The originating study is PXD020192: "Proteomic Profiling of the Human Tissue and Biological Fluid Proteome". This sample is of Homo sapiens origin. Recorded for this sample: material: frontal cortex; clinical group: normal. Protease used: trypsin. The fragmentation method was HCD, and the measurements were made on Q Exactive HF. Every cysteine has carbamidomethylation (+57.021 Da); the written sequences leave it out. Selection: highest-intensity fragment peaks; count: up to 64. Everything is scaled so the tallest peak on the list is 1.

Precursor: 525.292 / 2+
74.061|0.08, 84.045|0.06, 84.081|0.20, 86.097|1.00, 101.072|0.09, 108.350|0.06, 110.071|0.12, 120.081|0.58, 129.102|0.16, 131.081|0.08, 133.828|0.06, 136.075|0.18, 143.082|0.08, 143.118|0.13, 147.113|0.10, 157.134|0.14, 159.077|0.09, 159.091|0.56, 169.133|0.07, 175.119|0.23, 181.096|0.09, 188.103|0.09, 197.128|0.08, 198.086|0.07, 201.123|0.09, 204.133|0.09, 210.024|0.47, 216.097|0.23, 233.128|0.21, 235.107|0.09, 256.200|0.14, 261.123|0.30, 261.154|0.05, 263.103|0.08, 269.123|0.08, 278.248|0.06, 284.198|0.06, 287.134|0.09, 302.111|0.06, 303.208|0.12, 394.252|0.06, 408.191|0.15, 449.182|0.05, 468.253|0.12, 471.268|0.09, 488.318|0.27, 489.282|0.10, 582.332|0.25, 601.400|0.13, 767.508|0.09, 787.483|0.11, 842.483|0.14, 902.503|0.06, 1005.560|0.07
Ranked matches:
1. FDWILISR, 0.70
Observed mass: 1048.569 Da
Assigned peaks:
74.061|0.08 <?>, 84.045|0.06 <?>, 84.081|0.20 <?>, 86.097|1.00 <imm. L/I>, 101.072|0.09 <?>, 108.350|0.06 <?>, 110.071|0.12 <?>, 120.081|0.58 <imm. F>, 129.102|0.16 <?>, 131.081|0.08 <?>, 133.828|0.06 <?>, 136.075|0.18 <?>, 143.082|0.08 <?>, 143.118|0.13 <?>, 147.113|0.10 <?>, 157.134|0.14 <?>, 159.077|0.09 <?>, 159.091|0.56 <imm. W>, 169.133|0.07 <?>, 175.119|0.23 <y1>, 181.096|0.09 <?>, 188.103|0.09 <?>, 197.128|0.08 <?>, 198.086|0.07 <?>, 201.123|0.09 <?>, 204.133|0.09 <?>, 210.024|0.47 <?>, 216.097|0.23 <?>, 233.128|0.21 <?>, 235.107|0.09 <a2>, 256.200|0.14 <?>, 261.123|0.30 <?>, 261.154|0.05 <?>, 263.103|0.08 <b2>, 269.123|0.08 <?>, 278.248|0.06 <?>, 284.198|0.06 <?>, 287.134|0.09 <?>, 302.111|0.06 <?>, 303.208|0.12 <?>, 394.252|0.06 <y6 2+>, 408.191|0.15 <?>, 449.182|0.05 <b3>, 468.253|0.12 <?>, 471.268|0.09 <?>, 488.318|0.27 <y4>, 489.282|0.10 <?>, 582.332|0.25 <?>, 601.400|0.13 <y5>, 767.508|0.09 <?>, 787.483|0.11 <y6>, 842.483|0.14 <?>, 902.503|0.06 <y7>, 1005.560|0.07 <?>